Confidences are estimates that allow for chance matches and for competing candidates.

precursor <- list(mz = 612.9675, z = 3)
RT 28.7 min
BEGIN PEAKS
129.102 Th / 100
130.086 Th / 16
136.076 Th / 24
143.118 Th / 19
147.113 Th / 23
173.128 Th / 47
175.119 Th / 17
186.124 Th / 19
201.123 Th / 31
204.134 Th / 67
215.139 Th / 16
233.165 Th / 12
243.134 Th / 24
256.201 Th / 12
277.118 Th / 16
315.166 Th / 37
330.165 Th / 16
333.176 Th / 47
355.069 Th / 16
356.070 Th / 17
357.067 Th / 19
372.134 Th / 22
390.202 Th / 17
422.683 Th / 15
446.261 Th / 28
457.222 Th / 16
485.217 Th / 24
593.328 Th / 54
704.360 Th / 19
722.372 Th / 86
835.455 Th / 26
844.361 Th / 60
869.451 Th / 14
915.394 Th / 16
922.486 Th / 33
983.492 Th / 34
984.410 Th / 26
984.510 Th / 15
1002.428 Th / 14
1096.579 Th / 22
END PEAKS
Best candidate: M[+15.9949]SHISTGGGASLEFLEGK
Certainty: 99%
Molecular formula: C78H125N21O28S; Monoisotopic mass: 1835.8724 Da; Explained intensity: 80%; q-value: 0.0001; Source protein: Phosphoglycerate kinase (pgk, C7GDN2); Protein positions: 379-396; Protein's organism: Roseburia intestinalis
Assignments: [(129.102, "y1-H2O+"), (130.086, "y1-NH3+"), (147.113, "y1+"), (173.128, "IS-CO internal"), (186.124, "y2-H2O+"), (201.123, "IS internal"), (204.134, "y2+"), (215.139, "LE-CO internal"), (243.134, "LE internal"), (277.118, "EF internal"), (315.166, "y3-H2O+"), (330.165, "SLE internal"), (333.176, "y3+"), (372.134, "b3+"), (390.202, "LEF internal"), (422.683, "b9++"), (446.261, "y4+"), (457.222, "a4+"), (485.217, "b4+"), (593.328, "y5+"), (704.360, "y6-H2O+"), (722.372, "y6+"), (835.455, "y7+"), (844.361, "b9+"), (915.394, "b10+"), (922.486, "y8+"), (984.410, "b11-H2O+"), (1002.428, "b11+")]

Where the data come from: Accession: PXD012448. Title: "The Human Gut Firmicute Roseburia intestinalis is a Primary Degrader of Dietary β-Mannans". The origin of the sample is Roseburia intestinalis L1-82. Conditions of this sample: strain: L1-82; genome: PRJNA30005; medium: YCFA with 0.5% glucose; time: mid-exponential phase. The digestion used trypsin. The measurements used Q Exactive as the mass spectrometer and HCD for fragmentation.